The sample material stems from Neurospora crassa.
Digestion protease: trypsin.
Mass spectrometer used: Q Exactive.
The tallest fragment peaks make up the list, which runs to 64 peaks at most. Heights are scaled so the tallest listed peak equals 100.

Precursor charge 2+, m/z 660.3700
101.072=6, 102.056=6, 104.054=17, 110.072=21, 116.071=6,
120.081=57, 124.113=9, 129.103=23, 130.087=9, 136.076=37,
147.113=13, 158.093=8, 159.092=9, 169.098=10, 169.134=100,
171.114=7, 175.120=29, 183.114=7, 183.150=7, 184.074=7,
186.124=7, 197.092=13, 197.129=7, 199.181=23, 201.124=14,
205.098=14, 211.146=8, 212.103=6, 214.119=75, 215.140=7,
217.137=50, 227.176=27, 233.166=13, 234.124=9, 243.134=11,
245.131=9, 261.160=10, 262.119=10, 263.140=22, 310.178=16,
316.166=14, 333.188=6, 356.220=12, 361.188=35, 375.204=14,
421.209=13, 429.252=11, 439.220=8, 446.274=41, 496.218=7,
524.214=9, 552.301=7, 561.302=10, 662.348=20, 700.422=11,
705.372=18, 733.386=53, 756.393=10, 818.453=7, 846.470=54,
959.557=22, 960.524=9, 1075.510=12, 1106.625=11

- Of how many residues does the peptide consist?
  Peptide length = 12 residues.

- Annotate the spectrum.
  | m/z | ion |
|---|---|
| 175.120 | y(1)+ |
| 333.188 | y(3)+ |
| 446.274 | y(4)+ |
| 561.302 | y(5)+ |
| 662.348 | y(6)+ |
| 733.386 | y(7)+ |
| 846.470 | y(8)+ |
| 959.557 | y(9)+ |
| 1106.625 | y(10)+ |
| 214.119 | b(2)+ |
| 361.188 | b(3)+ |
| 158.093 | y(1)-NH3+ |
| 316.166 | y(3)-NH3+ |
| 197.092 | b(2)-NH3+ |
| 186.124 | a(2)+ |
| 199.181 | internal LL-CO |
| 227.176 | internal LL |
| 233.166 | internal FL-CO |
| 234.124 | internal NF-CO |
| 261.160 | internal FL |
| 262.119 | internal NF |
| 375.204 | internal NFL |
| 120.081 | imm F |

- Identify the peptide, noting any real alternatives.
  VNFLLATDLASR
Assignment confidence: 0.99

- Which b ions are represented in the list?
  b2 and b3.

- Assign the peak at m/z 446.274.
  m/z 446.274: y(4)+, the last 4 residues (LASR), charge 1+.

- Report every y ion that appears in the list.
  y1, y3, y4, y5, y6, y7, y8, y9 and y10.

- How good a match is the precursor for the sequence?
  A theoretical m/z of 660.3695 puts the error at +0.7 ppm.